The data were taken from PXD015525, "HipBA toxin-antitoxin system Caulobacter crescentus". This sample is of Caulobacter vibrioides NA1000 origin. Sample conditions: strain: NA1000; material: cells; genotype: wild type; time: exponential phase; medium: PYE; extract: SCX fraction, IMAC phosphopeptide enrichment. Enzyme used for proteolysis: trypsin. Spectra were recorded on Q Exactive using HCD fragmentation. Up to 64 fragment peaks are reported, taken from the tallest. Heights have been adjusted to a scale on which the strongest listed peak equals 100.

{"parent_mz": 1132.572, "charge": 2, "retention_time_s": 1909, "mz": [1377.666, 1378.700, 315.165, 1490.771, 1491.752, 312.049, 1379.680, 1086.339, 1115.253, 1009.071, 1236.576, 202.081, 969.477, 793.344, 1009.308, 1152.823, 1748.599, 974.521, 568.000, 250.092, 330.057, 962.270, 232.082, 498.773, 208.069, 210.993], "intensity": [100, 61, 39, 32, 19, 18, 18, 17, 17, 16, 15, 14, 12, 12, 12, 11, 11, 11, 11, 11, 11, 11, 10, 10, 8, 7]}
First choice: SNLVGM[Oxidation]GVLPLQFVQDGW[Dioxidation]QK (outside chance)
Neutral mass: 2263.129 Da
Fragment matches: [(793.34, "y(6)+"), (1377.67, "y(11)+"), (1490.77, "y(12)+"), (202.08, "b(2)+"), (315.17, "b(3)+")]